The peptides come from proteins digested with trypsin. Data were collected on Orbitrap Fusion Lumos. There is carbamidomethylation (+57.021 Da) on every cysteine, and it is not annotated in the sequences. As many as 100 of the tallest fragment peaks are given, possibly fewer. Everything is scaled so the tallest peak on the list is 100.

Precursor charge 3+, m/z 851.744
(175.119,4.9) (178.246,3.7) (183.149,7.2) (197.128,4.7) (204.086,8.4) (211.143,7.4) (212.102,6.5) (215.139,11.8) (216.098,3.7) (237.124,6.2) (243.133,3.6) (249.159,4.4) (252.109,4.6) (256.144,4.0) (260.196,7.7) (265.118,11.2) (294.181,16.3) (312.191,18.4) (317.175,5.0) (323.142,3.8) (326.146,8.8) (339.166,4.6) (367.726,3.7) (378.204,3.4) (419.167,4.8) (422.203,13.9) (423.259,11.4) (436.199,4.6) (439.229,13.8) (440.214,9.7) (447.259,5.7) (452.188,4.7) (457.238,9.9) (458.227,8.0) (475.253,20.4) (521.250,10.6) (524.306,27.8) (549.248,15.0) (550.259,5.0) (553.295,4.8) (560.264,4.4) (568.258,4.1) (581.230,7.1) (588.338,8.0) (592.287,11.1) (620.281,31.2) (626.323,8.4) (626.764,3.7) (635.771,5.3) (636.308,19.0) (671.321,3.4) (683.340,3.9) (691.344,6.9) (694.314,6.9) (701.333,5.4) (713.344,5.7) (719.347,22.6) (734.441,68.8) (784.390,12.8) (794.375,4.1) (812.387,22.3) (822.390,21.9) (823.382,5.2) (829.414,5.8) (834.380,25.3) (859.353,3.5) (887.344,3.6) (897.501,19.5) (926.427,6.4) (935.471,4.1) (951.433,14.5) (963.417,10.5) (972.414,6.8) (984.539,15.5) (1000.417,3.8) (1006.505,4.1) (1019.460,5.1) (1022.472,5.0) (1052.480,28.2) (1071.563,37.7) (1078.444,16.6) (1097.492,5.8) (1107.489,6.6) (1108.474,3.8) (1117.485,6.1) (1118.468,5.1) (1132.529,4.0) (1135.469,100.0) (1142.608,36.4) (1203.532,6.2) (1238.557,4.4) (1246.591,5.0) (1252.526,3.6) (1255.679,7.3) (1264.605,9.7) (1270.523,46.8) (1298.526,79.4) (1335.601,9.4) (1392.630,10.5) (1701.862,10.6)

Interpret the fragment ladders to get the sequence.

The precursor ion at m/z 851.744 carries charge 3+, so its neutral mass is 2552.210 Da.

y series (read from the C-terminus; start 19.018, water plus a proton):
y2 260.196: +241.178 = perhaps K + L/I (order unknown)
y3 423.259: +163.063 = Y
y4 524.306: +101.047 = T
y6 734.441: +210.135 = perhaps L/I + P (order unknown)
y7 897.501: +163.060 = Y
y8 984.539: +87.038 = S
y9 1071.563: +87.024 = S
y10 1142.608: +71.045 = A
y11 1255.679: +113.071 = L/I
From the final y ion to the full peptide (MH+): 1297.54 = an open gap

b ions read from the N-terminal end; the starting point is a proton (1.007):
b2 265.118: +264.111 = perhaps T + Y (order unknown)
b4 549.248: +284.130 = perhaps F + H (order unknown)
b5 620.281: +71.033 = A
b6 719.347: +99.066 = V
b7 834.380: +115.033 = D
b8 963.417: +129.037 = E
b9 1078.444: +115.027 = D
b10 1135.469: +57.025 = G
b11 1298.526: +163.057 = Y

Partial sequence: (264.111 Da)(284.130 Da)AVDEDGYLASSY(210.135 Da)TY(241.178 Da). Mass does not tell L from I, so L stands for either.

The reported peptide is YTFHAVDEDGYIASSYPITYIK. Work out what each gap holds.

264.111: YT, 264.111 by calculation
284.130: FH, 284.127 by calculation
210.135: PI, 210.137 by calculation
241.178: IK, 241.179 by calculation
Whole peptide: calculated 2552.211 Da, measured 2552.210.

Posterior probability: 99%
Ion assignments:
ion	m/z
internal PI-CO	183.149
internal IT-H2O	197.128
internal PI	211.143
internal IT	215.139
a2	237.124
y2	260.196
b2	265.118
internal PIT-H2O	294.181
internal PIT	312.191
y6++	367.726
internal ITY	378.204
y3	423.259
internal YPIT	475.253
a4	521.250
y4	524.306
b4	549.248
internal PITYI	588.338
a5	592.287
b5	620.281
b6-H2O	701.333
b6	719.347
y6	734.441
b7	834.380
y7	897.501
b8	963.417
y8	984.539
y9	1071.563
b9	1078.444
b10	1135.469
y10	1142.608
y11	1255.679
b11	1298.526